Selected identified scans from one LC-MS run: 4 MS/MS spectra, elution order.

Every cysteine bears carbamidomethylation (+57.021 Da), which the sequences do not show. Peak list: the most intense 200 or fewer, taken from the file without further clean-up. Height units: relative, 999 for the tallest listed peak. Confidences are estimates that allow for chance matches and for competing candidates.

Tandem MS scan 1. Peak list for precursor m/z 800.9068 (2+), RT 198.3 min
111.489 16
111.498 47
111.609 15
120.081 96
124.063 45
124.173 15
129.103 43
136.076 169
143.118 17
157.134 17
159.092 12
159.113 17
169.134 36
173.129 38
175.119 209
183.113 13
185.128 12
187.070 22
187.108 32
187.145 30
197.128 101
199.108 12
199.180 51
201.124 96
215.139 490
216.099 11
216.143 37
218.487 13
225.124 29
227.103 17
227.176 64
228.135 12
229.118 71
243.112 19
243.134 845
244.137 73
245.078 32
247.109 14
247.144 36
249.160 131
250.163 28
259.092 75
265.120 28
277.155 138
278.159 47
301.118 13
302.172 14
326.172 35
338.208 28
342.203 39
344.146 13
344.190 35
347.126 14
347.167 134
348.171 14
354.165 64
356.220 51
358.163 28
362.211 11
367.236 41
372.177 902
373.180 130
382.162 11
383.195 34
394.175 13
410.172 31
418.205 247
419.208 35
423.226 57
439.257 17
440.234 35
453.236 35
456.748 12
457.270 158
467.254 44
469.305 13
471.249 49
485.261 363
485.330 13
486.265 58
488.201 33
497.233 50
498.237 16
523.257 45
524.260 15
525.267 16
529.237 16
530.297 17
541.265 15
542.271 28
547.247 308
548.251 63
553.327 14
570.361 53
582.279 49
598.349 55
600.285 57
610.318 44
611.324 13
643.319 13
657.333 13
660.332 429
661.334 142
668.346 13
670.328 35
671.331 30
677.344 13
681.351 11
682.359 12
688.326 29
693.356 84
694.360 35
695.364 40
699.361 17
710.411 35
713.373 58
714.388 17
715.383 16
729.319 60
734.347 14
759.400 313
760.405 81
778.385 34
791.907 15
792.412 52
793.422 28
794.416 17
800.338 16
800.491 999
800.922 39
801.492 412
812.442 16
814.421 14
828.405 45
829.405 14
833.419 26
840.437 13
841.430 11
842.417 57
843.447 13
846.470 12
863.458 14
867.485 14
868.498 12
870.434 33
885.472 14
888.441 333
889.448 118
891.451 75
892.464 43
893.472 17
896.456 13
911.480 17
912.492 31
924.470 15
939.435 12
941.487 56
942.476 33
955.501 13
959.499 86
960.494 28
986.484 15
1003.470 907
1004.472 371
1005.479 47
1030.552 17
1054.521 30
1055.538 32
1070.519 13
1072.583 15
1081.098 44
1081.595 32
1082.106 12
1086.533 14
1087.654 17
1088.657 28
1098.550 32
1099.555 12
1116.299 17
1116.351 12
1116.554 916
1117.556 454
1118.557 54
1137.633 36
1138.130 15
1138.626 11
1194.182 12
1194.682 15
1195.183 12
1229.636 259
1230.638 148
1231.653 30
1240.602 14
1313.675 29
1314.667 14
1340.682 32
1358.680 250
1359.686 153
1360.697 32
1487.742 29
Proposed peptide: LEEILDEVIEAGDR [99%]
Matched intensity: 64%
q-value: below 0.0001
Peak assignments:
y10	1116.554
y9	1003.470
b3	372.177
b2	243.134
a2	215.139
y10 iso1	1117.556
y6	660.332
y9 iso1	1004.472
b4	485.261
y8	888.441
y7	759.400
y5	547.247
y11	1229.636
y12	1358.680
y4	418.205
y1	175.119
y12 iso1	1359.686
y11 iso1	1230.638
y6 iso1	661.334
y3	347.167
b3 iso1	373.180
y8 iso1	889.448
internal-LD-CO	201.124
y7 iso1	760.405
internal-EE	259.092
b2 iso1	244.137
internal-LD	229.118
b3-H2O	354.165
internal-IL	227.176
y5 iso1	548.251
b4 iso1	486.265
b6	713.373
b7	842.417
b8	941.487
b5	598.349
y10 iso2	1118.557
internal-EIL	356.220
internal-IL-CO	199.180
y9 iso2	1005.479
b4-H2O	467.254
b6-H2O	695.364
internal-ILD	342.203
a2 iso1	216.143
y4 iso1	419.208
y8-H2O	870.434
y10-H2O	1098.550
y12-H2O	1340.682
internal-DE	245.078
y12 iso2	1360.697
b2-H2O	225.124
internal-LDE	358.163
internal-EIL-H2O	338.208
y5-H2O	529.237
precursor-H2O++	791.907
a7	814.421
y3 iso1	348.171
internal-DEV	344.146
y10-H2O iso1	1099.555

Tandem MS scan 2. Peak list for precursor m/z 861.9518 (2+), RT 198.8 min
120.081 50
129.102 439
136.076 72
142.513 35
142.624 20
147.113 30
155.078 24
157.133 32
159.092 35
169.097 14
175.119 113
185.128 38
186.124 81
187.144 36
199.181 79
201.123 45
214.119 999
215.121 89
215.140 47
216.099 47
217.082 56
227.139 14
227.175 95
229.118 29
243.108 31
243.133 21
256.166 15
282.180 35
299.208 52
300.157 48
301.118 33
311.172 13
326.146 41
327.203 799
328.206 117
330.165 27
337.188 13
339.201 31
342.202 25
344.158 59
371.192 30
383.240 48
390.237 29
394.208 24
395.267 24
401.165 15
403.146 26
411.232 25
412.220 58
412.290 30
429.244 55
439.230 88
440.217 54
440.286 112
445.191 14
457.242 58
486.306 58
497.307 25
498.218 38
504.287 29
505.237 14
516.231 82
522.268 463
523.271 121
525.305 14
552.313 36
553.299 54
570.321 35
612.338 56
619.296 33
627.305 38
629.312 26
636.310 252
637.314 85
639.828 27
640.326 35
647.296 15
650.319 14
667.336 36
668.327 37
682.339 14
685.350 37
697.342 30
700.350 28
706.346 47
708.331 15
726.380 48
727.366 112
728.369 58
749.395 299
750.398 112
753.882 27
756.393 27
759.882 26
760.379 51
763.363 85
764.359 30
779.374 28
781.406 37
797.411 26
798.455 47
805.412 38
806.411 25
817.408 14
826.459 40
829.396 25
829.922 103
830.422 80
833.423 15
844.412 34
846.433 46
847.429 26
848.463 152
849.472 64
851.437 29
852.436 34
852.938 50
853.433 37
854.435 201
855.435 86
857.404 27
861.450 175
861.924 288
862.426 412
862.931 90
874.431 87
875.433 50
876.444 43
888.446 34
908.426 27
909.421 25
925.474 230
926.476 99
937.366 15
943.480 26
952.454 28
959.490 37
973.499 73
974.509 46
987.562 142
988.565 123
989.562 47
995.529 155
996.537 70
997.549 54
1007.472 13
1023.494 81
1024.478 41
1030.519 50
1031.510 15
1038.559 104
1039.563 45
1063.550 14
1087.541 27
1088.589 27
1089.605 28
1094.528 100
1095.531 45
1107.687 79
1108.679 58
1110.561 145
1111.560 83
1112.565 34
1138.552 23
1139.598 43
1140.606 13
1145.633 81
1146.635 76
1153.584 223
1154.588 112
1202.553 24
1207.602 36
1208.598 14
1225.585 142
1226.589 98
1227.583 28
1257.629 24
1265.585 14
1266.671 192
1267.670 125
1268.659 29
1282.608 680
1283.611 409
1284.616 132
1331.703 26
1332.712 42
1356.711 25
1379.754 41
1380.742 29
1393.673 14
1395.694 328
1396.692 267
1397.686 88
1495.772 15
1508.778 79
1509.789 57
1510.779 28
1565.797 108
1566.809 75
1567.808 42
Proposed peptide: AGNTLLDIAGAVEDHVK [90%]
Matched intensity: 18%
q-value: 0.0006
Peak assignments:
y1-H2O	129.102
y9	925.474
y11	1153.584
y8	854.435
y12	1266.671
y12 iso1	1267.670
y11 iso1	1154.588
y10	1038.559
y9 iso1	926.476
b5-H2O	439.230
y8 iso1	855.435
b4	344.158
b5	457.242
a5	429.244
b5-NH3	440.217
b6-NH3	553.299
precursor-H2O++	852.938
y3	383.240
y6	726.380
y10 iso1	1039.563
b4-H2O	326.146
y13	1379.754
y5	627.305
b7	685.350
precursor-H2O++ iso1	853.433
b7-NH3	668.327
b8-NH3	781.406
b7-H2O	667.336
b6-H2O	552.313
b6	570.321
b9-NH3	852.436
b3	243.108
y1	147.113
y7	797.411

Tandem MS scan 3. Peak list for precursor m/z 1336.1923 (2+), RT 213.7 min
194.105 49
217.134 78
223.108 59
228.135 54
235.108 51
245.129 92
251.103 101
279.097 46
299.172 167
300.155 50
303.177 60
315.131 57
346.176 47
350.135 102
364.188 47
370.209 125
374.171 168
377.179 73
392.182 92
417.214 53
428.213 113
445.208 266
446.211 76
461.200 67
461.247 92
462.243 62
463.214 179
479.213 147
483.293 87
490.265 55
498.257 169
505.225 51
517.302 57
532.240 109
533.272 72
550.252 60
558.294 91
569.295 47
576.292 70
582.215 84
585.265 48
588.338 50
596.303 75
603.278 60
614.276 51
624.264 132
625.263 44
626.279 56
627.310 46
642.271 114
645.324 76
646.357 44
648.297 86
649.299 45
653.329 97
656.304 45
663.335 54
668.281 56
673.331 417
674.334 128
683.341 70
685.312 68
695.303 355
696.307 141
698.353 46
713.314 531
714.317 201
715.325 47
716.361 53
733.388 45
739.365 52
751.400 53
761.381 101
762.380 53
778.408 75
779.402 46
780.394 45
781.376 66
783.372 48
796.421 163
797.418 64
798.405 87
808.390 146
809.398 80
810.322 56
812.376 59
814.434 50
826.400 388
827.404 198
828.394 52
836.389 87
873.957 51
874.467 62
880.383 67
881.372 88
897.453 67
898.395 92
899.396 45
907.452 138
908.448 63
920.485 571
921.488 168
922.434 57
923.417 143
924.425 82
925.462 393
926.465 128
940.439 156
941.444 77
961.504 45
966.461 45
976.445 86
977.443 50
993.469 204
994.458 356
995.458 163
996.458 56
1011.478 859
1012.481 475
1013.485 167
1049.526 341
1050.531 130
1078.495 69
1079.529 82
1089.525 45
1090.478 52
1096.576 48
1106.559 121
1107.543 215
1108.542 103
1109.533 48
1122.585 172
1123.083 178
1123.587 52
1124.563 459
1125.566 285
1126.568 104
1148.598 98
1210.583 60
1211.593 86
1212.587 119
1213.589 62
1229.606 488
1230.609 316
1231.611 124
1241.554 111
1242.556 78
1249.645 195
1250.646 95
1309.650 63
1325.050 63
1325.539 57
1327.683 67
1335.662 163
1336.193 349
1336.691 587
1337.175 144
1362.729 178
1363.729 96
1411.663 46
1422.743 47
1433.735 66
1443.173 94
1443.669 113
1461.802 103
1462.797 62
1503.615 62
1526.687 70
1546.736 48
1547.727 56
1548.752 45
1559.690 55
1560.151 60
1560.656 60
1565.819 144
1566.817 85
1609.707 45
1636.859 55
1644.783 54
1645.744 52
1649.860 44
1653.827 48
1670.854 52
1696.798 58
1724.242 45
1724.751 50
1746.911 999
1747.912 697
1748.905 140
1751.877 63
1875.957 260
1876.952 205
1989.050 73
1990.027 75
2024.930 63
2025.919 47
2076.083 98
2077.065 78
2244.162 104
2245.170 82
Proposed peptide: LGEQPASLEPGMVLTVEPGLYISDR [98%]
Matched intensity: 36%
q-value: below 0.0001
Peak assignments:
y16	1746.911
y16 iso1	1747.912
precursor++ iso1	1336.691
y8	920.485
b9	925.462
precursor++	1336.193
y9	1049.526
y17	1875.957
y17 iso1	1876.952
y11	1249.645
y12	1362.729
y21++ iso1	1123.083
y21++	1122.585
internal-PASLE	498.257
y8 iso1	921.488
b8	796.421
internal-YISD	479.213
y16 iso2	1748.905
b9-H2O	907.452
y9 iso1	1050.531
b9 iso1	926.465
b12 iso2	1212.587
b4	428.213
y21	2244.162
y13	1461.802
y10	1148.598
y19	2076.083
y5	653.329
y12 iso1	1363.729
y11 iso1	1250.646
b12 iso1	1211.593
y21 iso1	2245.170
b11	1079.529
b6	596.303
b8-H2O	778.408
y18	1989.050
y3	377.179
b7	683.341
precursor-NH3++	1327.683
b8 iso1	797.418
b13	1309.650
b9-H2O iso1	908.448
b17	1751.877
b12 iso3	1213.589
y13 iso1	1462.797
b12	1210.583
internal-GEQ	315.131
y4	490.265
y21++ iso2	1123.587
y16++	873.957
b3	300.155
b14	1422.743
internal-YIS-H2O	346.176
internal-YIS	364.188
y15	1649.860

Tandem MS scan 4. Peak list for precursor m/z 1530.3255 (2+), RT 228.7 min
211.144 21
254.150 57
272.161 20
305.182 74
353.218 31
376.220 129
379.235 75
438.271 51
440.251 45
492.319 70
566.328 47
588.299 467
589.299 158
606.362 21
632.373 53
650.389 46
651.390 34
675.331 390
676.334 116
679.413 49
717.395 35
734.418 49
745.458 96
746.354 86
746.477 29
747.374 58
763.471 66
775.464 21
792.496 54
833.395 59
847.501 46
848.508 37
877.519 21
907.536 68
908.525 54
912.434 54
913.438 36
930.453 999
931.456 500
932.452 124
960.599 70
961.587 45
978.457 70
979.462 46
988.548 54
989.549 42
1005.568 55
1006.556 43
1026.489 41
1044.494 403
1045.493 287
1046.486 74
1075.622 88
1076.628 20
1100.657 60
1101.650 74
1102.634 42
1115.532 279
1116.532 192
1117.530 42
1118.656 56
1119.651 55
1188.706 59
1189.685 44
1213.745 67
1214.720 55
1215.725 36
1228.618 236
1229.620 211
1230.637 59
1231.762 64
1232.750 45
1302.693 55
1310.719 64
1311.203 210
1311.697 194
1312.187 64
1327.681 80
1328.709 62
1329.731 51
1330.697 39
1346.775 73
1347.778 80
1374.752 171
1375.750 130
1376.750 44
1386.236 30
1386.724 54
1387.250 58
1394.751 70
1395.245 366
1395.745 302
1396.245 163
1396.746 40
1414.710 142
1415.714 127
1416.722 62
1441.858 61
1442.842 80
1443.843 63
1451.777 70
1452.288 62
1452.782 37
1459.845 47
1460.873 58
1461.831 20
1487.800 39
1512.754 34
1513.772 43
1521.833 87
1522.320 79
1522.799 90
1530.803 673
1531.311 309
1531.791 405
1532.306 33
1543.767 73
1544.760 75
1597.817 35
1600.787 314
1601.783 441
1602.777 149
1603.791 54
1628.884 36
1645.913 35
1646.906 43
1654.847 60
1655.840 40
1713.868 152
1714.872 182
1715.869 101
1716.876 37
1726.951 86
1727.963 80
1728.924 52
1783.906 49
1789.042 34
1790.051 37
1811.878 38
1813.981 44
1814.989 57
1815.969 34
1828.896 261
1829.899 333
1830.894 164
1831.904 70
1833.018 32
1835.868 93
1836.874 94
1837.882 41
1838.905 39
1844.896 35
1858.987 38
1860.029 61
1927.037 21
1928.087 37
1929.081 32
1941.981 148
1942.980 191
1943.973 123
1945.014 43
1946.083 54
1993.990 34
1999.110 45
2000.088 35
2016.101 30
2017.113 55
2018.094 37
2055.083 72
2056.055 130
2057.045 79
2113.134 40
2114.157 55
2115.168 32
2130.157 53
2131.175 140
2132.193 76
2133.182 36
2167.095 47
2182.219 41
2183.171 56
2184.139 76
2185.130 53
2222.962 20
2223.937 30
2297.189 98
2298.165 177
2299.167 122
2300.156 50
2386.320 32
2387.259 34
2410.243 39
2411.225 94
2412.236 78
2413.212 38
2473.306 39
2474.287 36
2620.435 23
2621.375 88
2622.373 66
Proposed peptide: GTLPAPLLNQLIDLGESVLANPSASPDASAK [99%]
Matched intensity: 56%
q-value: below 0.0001
Peak assignments:
y10	930.453
y10 iso1	931.456
y6	588.299
y17 iso1	1601.783
y11	1044.494
y7	675.331
y19 iso1	1829.899
y17	1600.787
y11 iso1	1045.493
y12	1115.532
y19	1828.896
y13	1228.618
y13 iso1	1229.620
y12 iso1	1116.532
y20 iso1	1942.980
y18 iso1	1714.872
y19 iso2	1830.894
y6 iso1	589.299
y18	1713.868
y17 iso2	1602.777
y20	1941.981
y15	1414.710
y4	376.220
y15 iso1	1415.714
y10 iso2	932.452
y20 iso2	1943.973
y7 iso1	676.334
y18 iso2	1715.869
y23	2297.189
b8-H2O	745.458
b13 iso1	1347.778
y14	1327.681
b14-NH3	1442.842
y16 iso1	1544.760
internal-LPAP	379.235
y3	305.182
b13	1346.775
y16	1543.767
y21	2055.083
y28++	1394.751
internal-PAPLL	492.319
y19 iso3	1831.904
b12-H2O	1213.745
b8	763.471
b14-NH3 iso1	1443.843
y15 iso2	1416.722
b14-H2O	1441.858
b11-H2O	1100.657
y9	833.395
b3-H2O	254.150
b18-NH3	1814.989
b11	1118.656
b11 iso1	1119.651
b12-NH3	1214.720
b10	1005.568
y10-H2O	912.434
b10-NH3	988.548
y17 iso3	1603.791
b7-H2O	632.373
b21	2130.157
internal-PLLN	438.271
b13-NH3	1329.731
internal-PLLNQL	679.413
internal-PLLNQ	566.328
b14	1459.845
b7	650.389
b5	440.251
b20-NH3	1999.110
b18-H2O	1813.981
b16 iso1	1646.906
b10-NH3 iso1	989.549
y12 iso2	1117.530
y11-H2O	1026.489
b21-NH3	2113.134
y24	2410.243
y19-NH3	1811.878
b19-NH3	1928.087
y18 iso3	1716.876
b12-NH3 iso1	1215.725
y10-H2O iso1	913.438
b16-NH3	1628.884
b16	1645.913
b7 iso1	651.390
b19-NH3 iso1	1929.081
y28-NH3++	1386.236
internal-LP	211.144
internal-PAPLLN	606.362
b9	877.519
b3	272.161

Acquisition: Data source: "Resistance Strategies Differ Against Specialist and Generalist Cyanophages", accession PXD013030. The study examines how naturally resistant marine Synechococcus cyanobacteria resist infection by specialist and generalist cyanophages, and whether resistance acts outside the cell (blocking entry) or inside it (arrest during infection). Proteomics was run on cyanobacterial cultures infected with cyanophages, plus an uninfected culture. Experimental condition: organism: Synechococcus; treatment: cyanophage infection. Enzyme: trypsin. How were the spectra acquired? On Q Exactive, using HCD.